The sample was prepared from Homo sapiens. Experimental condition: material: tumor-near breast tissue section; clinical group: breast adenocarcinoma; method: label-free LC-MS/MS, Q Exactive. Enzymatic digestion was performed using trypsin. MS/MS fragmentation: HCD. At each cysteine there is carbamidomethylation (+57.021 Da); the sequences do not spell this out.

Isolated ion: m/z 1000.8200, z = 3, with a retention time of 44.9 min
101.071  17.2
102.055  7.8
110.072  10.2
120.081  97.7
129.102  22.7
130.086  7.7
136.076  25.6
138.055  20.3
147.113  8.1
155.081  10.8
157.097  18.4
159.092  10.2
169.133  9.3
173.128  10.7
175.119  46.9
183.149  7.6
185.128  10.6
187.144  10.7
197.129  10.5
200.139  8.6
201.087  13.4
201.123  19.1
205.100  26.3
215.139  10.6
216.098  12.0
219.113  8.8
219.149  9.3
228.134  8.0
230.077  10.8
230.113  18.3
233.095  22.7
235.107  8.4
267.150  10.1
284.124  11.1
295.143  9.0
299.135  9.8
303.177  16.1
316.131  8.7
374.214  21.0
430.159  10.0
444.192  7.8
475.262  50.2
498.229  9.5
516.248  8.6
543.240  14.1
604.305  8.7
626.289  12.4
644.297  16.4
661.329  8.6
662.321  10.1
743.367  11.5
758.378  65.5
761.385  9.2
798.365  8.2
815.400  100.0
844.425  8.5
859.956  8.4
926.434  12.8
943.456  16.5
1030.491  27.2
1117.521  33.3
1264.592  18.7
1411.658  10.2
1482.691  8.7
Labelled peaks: 175.119 y(1) +R, 303.177 y(2) +Q, 374.214 y(3) +A, 475.262 y(4) +T, 604.305 y(5) +E, 661.329 y(6) +G, 758.378 y(7) +P, 815.400 y(8) +G, 943.456 y(9) +Q, 1030.491 y(10) +S, 1117.521 y(11) +S, 1264.592 y(12) +F, 1411.658 y(13) +F, 1482.691 y(14) +A, 233.095 b(2) +TM, 662.321 b(6), 761.385 b(7) +V, 798.365 y(8)-NH3, 926.434 y(9)-NH3, 316.131 b(3)-H2O, 444.192 b(4)-H2O, 743.367 b(7)-H2O, 844.425 b(8)-H2O, 205.100 a(2), 155.081 internal GP, 173.128 internal SL-CO, 185.128 internal LA, 187.144 internal TL-CO, 197.129 internal TL-H2O, 200.139 internal NI-CO, 201.087 internal AE, 201.123 internal SL, 215.139 internal TL, 216.098 internal QS, 219.113 internal AF, 228.134 internal NI, 230.077 internal DN, 230.113 internal TQ, 235.107 internal FS, 267.150 internal FF-CO, 284.124 internal PGE, 295.143 internal FF, 430.159 internal AEDN, 101.071 imm Q, 102.055 imm E, 120.081 imm F
Best match: TMTQSLVTLAEDNIAFFSSQGPGETAQR as its M+1 isotope
Match probability: 0.90
Not ruled out: none found
Modified residues: none | Monoisotopic mass: 2998.4342 Da | Cleavages seen: 17 of 27 | Source protein: Hormone-sensitive lipase (LIPE, Q05469) | Protein's organism: Homo sapiens | Neutral mass: 2999.438 Da (M+1 peak)